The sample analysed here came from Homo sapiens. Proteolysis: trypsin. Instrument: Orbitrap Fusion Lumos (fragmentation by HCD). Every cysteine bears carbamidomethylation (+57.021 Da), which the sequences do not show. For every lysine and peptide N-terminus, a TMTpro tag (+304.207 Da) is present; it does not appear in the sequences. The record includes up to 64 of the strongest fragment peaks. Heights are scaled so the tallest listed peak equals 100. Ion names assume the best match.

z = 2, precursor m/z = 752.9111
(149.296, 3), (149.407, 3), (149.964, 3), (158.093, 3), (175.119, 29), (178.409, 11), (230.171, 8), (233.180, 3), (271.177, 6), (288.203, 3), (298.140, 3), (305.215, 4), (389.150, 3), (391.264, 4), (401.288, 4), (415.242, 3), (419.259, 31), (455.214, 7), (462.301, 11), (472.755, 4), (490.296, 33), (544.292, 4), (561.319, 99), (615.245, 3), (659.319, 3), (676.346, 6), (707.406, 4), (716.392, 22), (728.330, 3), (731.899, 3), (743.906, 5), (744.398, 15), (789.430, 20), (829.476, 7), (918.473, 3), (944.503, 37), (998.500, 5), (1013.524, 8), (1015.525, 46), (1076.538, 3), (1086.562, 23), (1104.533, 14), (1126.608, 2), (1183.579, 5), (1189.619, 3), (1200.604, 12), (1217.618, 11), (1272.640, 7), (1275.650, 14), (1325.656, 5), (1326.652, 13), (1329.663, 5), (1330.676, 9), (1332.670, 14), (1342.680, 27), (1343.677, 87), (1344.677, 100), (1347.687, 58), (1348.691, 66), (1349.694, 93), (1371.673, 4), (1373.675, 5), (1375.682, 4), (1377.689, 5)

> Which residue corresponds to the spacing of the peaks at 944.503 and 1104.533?
Delta = 160.030; match: cysteine (C) with carbamidomethylation (residue mass 160.031).

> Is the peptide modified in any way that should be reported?
No modifications to list.

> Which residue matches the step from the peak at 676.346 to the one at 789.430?
Peak-to-peak difference 113.084; matches leucine or isoleucine (L/I), residue mass 113.084.

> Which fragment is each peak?
175.12 -> y_1 +R | 288.20 -> y_2 +I | 401.29 -> y_3 +L | 561.32 -> y_4 +C | 676.35 -> y_5 +D | 789.43 -> y_6 +L | 918.47 -> y_7 +E | 1015.53 -> y_8 +P | 1086.56 -> y_9 +A | 419.26 -> b_1 +N | 490.30 -> b_2 +A | 716.39 -> b_4 +PE | 829.48 -> b_5 +L | 944.50 -> b_6 +D | 1104.53 -> b_7 +C | 1217.62 -> b_8 +L | 158.09 -> y_1-NH3 | 271.18 -> y_2-NH3 | 544.29 -> y_4-NH3 | 659.32 -> y_5-NH3 | 998.50 -> y_8-NH3 | 391.26 -> a_1 | 462.30 -> a_2 | 1076.54 -> a_7 | 1189.62 -> a_8 | 743.91 -> precursor-H2O++ | 744.40 -> precursor-NH3++ | 298.14 -> int. APE | 389.15 -> int. LDC | 455.21 -> int. PELD | 615.25 -> int. PELDC | 728.33 -> int. PELDCL | 305.22 -> intact tag

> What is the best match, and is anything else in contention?
1. NAPELDCLIR (prob. 0.99)

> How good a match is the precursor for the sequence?
The theoretical value, m/z 752.9093, yields a relative error of +2.4 ppm.

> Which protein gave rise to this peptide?
Protein TASOR (TASOR, Q9UK61), residues 1415 to 1424.

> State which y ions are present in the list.
y1, y2, y3, y4, y5, y6, y7, y8 and y9.

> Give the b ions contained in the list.
b1, b2, b4, b5, b6, b7 and b8.